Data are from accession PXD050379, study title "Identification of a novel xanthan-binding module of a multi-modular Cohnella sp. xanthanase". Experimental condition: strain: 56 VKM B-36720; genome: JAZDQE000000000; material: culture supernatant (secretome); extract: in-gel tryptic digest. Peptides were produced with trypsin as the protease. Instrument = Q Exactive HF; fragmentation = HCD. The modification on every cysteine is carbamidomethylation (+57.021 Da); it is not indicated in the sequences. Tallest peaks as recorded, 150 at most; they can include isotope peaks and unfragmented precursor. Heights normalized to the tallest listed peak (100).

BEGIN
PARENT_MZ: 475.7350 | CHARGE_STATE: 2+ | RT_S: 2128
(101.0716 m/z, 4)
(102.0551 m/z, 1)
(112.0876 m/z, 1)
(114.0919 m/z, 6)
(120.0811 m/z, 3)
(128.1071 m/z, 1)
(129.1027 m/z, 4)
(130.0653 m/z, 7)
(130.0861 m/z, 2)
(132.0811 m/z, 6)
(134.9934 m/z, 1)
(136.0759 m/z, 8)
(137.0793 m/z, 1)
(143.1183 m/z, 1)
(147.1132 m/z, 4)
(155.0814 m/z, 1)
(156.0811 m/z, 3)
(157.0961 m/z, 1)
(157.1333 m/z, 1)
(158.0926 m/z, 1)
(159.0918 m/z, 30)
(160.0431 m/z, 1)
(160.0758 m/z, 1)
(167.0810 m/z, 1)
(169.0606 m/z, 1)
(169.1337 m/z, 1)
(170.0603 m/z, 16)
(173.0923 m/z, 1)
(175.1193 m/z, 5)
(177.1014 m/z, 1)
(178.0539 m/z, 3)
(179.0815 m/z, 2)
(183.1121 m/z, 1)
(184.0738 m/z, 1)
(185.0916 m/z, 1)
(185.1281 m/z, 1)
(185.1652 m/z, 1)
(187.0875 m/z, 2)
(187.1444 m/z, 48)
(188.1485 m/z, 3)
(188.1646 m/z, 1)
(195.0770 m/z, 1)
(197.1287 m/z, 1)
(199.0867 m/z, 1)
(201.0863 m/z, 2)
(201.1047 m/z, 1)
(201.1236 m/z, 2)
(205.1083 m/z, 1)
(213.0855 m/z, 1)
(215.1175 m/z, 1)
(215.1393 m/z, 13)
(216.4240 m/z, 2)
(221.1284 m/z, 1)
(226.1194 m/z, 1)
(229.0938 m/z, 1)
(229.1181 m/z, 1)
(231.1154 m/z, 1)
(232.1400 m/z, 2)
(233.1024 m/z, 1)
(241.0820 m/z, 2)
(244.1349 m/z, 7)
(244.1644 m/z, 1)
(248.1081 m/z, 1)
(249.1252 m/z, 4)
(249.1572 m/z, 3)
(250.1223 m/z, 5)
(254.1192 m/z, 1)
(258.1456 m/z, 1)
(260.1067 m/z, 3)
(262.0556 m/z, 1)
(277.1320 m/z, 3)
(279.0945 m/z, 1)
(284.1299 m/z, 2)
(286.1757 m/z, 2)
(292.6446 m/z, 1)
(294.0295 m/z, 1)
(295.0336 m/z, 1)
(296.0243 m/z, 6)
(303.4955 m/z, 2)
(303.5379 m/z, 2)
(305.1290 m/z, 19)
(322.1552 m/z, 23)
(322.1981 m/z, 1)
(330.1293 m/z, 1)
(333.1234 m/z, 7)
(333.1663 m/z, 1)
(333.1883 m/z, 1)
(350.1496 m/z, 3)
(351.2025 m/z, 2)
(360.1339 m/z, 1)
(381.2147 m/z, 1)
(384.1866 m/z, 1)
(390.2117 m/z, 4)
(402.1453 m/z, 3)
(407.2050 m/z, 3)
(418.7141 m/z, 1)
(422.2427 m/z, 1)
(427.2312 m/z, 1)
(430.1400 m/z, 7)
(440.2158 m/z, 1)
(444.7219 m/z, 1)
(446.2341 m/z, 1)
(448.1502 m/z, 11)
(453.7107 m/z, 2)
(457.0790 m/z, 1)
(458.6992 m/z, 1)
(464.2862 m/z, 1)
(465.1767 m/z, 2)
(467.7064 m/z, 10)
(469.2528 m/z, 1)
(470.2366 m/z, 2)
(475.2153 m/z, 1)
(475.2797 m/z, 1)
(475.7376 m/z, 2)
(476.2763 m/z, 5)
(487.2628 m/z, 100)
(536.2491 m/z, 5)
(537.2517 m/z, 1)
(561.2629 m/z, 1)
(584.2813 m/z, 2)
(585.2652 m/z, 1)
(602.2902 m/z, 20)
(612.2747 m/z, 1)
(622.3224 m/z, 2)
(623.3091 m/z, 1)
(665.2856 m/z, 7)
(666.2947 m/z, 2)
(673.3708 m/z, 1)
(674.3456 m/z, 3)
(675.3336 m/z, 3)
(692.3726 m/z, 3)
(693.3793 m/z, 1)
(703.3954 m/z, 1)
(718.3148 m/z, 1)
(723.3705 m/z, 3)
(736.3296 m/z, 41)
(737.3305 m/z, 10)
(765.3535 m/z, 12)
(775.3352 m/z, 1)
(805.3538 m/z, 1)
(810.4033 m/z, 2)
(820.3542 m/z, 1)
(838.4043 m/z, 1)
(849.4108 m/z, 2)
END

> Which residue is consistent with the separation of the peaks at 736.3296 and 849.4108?
The spacing of 113.0812 matches leucine or isoleucine (L/I), whose residue mass is 113.0841.

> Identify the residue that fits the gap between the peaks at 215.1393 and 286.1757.
The separation is 71.0364, consistent with alanine (A) at residue mass 71.0371.

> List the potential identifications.
TLAEEMTR
Match confidence: 99%

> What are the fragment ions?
{"175.12": "y1", "407.21": "y3", "536.25": "y4", "665.29": "y5", "736.33": "y6", "849.41": "y7", "215.14": "b2", "286.18": "b3", "158.09": "y1-NH3", "718.31": "y6-H2O", "197.13": "b2-H2O", "187.14": "a2", "330.13": "internal AEE", "102.06": "immonium E", "112.09": "immonium R-NH3", "188.15": "a2 M+1", "537.25": "y4 M+1", "666.29": "y5 M+1", "737.33": "y6 M+1"}

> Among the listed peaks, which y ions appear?
y1, y3, y4, y5, y6 and y7.

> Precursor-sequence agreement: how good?
Error in ppm: +1.6 (calculated m/z 475.7342).

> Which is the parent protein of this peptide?
Tyrosine--tRNA ligase (tyrS, A0ABT6TIT7, Cohnella hashimotonis), residues 299 to 306.